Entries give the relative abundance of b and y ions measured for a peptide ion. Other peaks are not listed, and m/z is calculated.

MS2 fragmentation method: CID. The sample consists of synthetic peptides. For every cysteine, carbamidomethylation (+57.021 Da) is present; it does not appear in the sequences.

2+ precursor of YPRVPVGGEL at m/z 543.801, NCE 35
BEGIN PEAKS
(261.123,4) [b2]
(261.145,4) [y2]
(307.176,1) [b5^2]
(318.166,1) [y3]
(375.187,4) [y4]
(385.221,1) [b7^2]
(413.732,20) [b8^2]
(413.743,20) [y8^2]
(417.224,4) [b3]
(462.269,10) [y9^2]
(474.256,1) [y5]
(478.253,100) [b9^2]
(516.293,21) [b4]
(571.309,18) [y6]
(613.346,1) [b5]
(670.377,3) [y7]
(712.414,27) [b6]
(769.436,9) [b7]
(826.457,19) [b8]
(826.478,19) [y8]
(923.531,2) [y9]
(955.500,13) [b9]
END PEAKS

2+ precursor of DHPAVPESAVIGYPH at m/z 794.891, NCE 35
BEGIN PEAKS
(253.093,30) [b2]
(253.130,30) [y2]
(350.146,3) [b3]
(416.193,2) [y3]
(417.193,1) [b8^2]
(421.183,12) [b4]
(422.222,3) [y8^2]
(452.712,1) [b9^2]
(473.214,9) [y4]
(502.246,10) [b10^2]
(520.251,45) [b5]
(535.269,1) [y10^2]
(558.788,1) [b11^2]
(584.803,1) [y11^2]
(586.298,8) [y5]
(587.299,4) [b12^2]
(617.304,1) [b6]
(620.322,1) [y12^2]
(668.830,31) [b13^2]
(668.848,31) [y13^2]
(685.367,3) [y6]
(717.357,4) [b14^2]
(737.378,12) [y14^2]
(746.347,3) [b7]
(756.404,3) [y7]
(833.379,1) [b8]
(843.436,3) [y8]
(904.416,3) [b9]
(972.479,2) [y9]
(1003.484,6) [b10]
(1069.531,100) [y10]
(1116.568,10) [b11]
(1168.600,7) [y11]
(1173.590,3) [b12]
(1239.637,3) [y12]
(1336.653,61) [b13]
(1336.690,61) [y13]
(1433.706,1) [b14]
(1473.749,1) [y14]
END PEAKS

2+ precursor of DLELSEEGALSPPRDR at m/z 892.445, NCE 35
BEGIN PEAKS
(290.146,1) [y2]
(358.161,2) [b3]
(446.247,1) [y3]
(456.257,1) [y8^2]
(471.245,2) [b4]
(484.767,12) [y9^2]
(543.300,1) [y4]
(549.289,4) [y10^2]
(558.277,2) [b5]
(613.810,2) [y11^2]
(640.353,6) [y5]
(657.326,4) [y12^2]
(687.320,1) [b6]
(713.868,28) [y13^2]
(727.385,4) [y6]
(778.389,4) [y14^2]
(805.389,2) [b15^2]
(816.362,3) [b7]
(834.931,100) [y15^2]
(840.469,1) [y7]
(873.384,3) [b8]
(911.506,1) [y8]
(944.421,5) [b9]
(968.527,5) [y9]
(1057.505,2) [b10]
(1097.570,1) [y10]
(1144.537,2) [b11]
(1226.612,1) [y11]
(1241.590,1) [b12]
(1313.644,1) [y12]
(1338.642,1) [b13]
(1426.729,1) [y13]
(1494.743,3) [b14]
(1555.771,1) [y14]
(1609.770,14) [b15]
END PEAKS

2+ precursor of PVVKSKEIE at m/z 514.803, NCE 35
BEGIN PEAKS
(148.060,7) [y1]
(197.128,25) [b2]
(261.145,7) [y2]
(296.197,10) [b3]
(303.161,3) [y5^2]
(320.213,3) [b6^2]
(367.208,3) [y6^2]
(384.734,5) [b7^2]
(390.187,2) [y3]
(416.742,8) [y7^2]
(424.292,6) [b4]
(441.276,100) [b8^2]
(466.277,12) [y8^2]
(511.324,1) [b5]
(518.282,1) [y4]
(605.314,16) [y5]
(639.419,6) [b6]
(733.409,21) [y6]
(768.461,8) [b7]
(832.477,47) [y7]
(881.545,33) [b8]
(931.546,4) [y8]
END PEAKS

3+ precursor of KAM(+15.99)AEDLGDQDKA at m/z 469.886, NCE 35
BEGIN PEAKS
(167.092,1) [y3^2]
(200.139,2) [b2]
(218.150,1) [y2]
(231.121,3) [y4^2]
(274.131,1) [b5^2]
(288.635,3) [y5^2]
(317.146,12) [y6^2]
(331.644,2) [b6^2]
(333.177,3) [y3]
(347.175,3) [b3]
(373.688,5) [y7^2]
(388.186,12) [b7^2]
(416.697,14) [b8^2]
(418.212,7) [b4]
(431.201,8) [y8^2]
(461.235,100) [y4]
(474.211,1) [b9^2]
(495.722,4) [y9^2]
(531.241,8) [y10^2]
(538.240,4) [b10^2]
(547.254,10) [b5]
(576.262,15) [y5]
(604.759,4) [y11^2]
(633.284,18) [y6]
(640.277,9) [y12^2]
(659.801,42) [b12^2]
(662.281,13) [b6]
(746.368,1) [y7]
(775.365,2) [b7]
(832.387,1) [b8]
(861.395,1) [y8]
(947.414,1) [b9]
(1075.472,1) [b10]
END PEAKS

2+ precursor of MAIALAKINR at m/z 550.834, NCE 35
BEGIN PEAKS
(175.119,15) [y1]
(203.085,18) [b2]
(289.162,10) [y2]
(301.193,2) [y5^2]
(316.169,31) [b3]
(350.215,1) [b7^2]
(357.735,11) [y6^2]
(387.206,32) [b4]
(393.253,34) [y7^2]
(402.246,38) [y3]
(406.757,1) [b8^2]
(449.795,65) [y8^2]
(485.314,30) [y9^2]
(500.290,15) [b5]
(530.341,55) [y4]
(571.327,9) [b6]
(601.378,100) [y5]
(699.422,4) [b7]
(714.462,74) [y6]
(785.499,75) [y7]
(812.506,9) [b8]
(898.583,19) [y8]
(926.549,11) [b9]
(969.620,7) [y9]
END PEAKS

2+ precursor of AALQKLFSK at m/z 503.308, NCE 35
BEGIN PEAKS
(143.081,1) [b2]
(147.113,2) [y1]
(234.145,6) [y2]
(256.166,4) [b3]
(313.205,2) [b6^2]
(381.213,12) [y3]
(384.224,3) [b4]
(430.255,3) [b8^2]
(432.271,59) [y7^2]
(467.790,26) [y8^2]
(494.297,100) [y4]
(512.319,1) [b5]
(622.392,23) [y5]
(625.403,9) [b6]
(750.451,20) [y6]
(772.472,11) [b7]
(859.504,9) [b8]
(863.535,12) [y7]
(934.572,1) [y8]
END PEAKS

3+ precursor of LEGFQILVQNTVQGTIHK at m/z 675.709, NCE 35
BEGIN PEAKS
(199.132,1) [y3^2]
(243.134,6) [b2]
(284.172,1) [y2]
(300.155,1) [b3]
(342.195,1) [y6^2]
(397.256,1) [y3]
(447.224,1) [b4]
(498.303,1) [y4]
(499.275,1) [y9^2]
(555.325,3) [y5]
(575.282,2) [b5]
(612.838,3) [y11^2]
(669.380,4) [y12^2]
(683.383,1) [y6]
(688.366,2) [b6]
(725.922,4) [y13^2]
(782.452,1) [y7]
(789.952,8) [y14^2]
(801.451,1) [b7]
(863.486,5) [y15^2]
(883.500,6) [y8]
(891.997,100) [y16^2]
(900.519,1) [b8]
(940.007,1) [b17^2]
(997.543,1) [y9]
(1028.578,1) [b9]
(1125.601,1) [y10]
(1142.620,1) [b10]
(1224.670,1) [y11]
(1243.668,1) [b11]
(1337.754,1) [y12]
(1342.737,1) [b12]
(1470.795,1) [b13]
END PEAKS

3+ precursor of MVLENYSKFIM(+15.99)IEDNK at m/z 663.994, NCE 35
BEGIN PEAKS
(231.116,6) [b2]
(253.116,1) [y4^2]
(261.156,6) [y2]
(344.200,2) [b3]
(376.183,2) [y3]
(383.176,1) [y6^2]
(439.718,1) [y7^2]
(473.243,2) [b4]
(483.242,1) [b8^2]
(505.225,3) [y4]
(513.252,1) [y8^2]
(556.776,3) [b9^2]
(577.300,3) [y9^2]
(587.286,11) [b5]
(613.318,2) [b10^2]
(618.309,7) [y5]
(620.816,7) [y10^2]
(686.836,4) [b11^2]
(702.347,8) [y11^2]
(743.378,3) [b12^2]
(750.349,4) [b6]
(759.369,21) [y12^2]
(765.345,11) [y6]
(807.899,2) [b13^2]
(823.890,27) [y13^2]
(837.381,1) [b7]
(865.412,7) [b14^2]
(878.429,2) [y7]
(880.432,100) [y14^2]
(922.434,1) [b15^2]
(929.966,12) [y15^2]
(965.476,2) [b8]
(1025.497,1) [y8]
(1112.544,3) [b9]
(1153.592,1) [y9]
(1225.629,1) [b10]
(1240.624,1) [y10]
(1372.664,1) [b11]
(1485.748,1) [b12]
(1517.730,1) [y12]
(1614.791,1) [b13]
END PEAKS

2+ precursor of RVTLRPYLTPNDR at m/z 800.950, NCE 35
BEGIN PEAKS
(256.177,1) [b2]
(290.146,1) [y2]
(357.224,1) [b3]
(362.235,1) [b6^2]
(470.309,1) [b4]
(488.248,1) [y8^2]
(500.309,1) [b8^2]
(501.242,1) [y4]
(550.832,1) [b9^2]
(566.299,1) [y9^2]
(599.359,1) [b10^2]
(602.289,1) [y5]
(626.410,2) [b5]
(673.365,1) [y11^2]
(713.894,100) [b12^2]
(722.899,6) [y12^2]
(723.462,4) [b6]
(886.526,1) [b7]
(975.489,3) [y8]
(999.610,1) [b8]
(1100.657,1) [b9]
(1131.591,1) [y9]
(1244.675,1) [y10]
(1311.753,1) [b11]
(1345.722,1) [y11]
(1426.780,62) [b12]
(1444.791,1) [y12]
END PEAKS

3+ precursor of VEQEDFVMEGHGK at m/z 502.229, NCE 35
BEGIN PEAKS
(147.113,1) [y1]
(171.100,1) [y3^2]
(204.134,1) [y2]
(229.118,16) [b2]
(264.132,1) [y5^2]
(329.652,3) [y6^2]
(341.193,1) [y3]
(357.177,2) [b3]
(379.187,2) [y7^2]
(398.215,2) [y4]
(452.721,4) [y8^2]
(486.219,1) [b4]
(510.234,1) [y9^2]
(527.257,4) [y5]
(574.756,12) [y10^2]
(601.246,2) [b5]
(638.785,100) [y11^2]
(651.277,1) [b11^2]
(658.298,9) [y6]
(679.788,1) [b12^2]
(703.306,30) [y12^2]
(748.315,5) [b6]
(757.366,1) [y7]
(847.383,2) [b7]
(904.435,1) [y8]
(978.424,1) [b8]
(1019.461,1) [y9]
(1107.466,1) [b9]
(1148.504,1) [y10]
(1164.488,1) [b10]
END PEAKS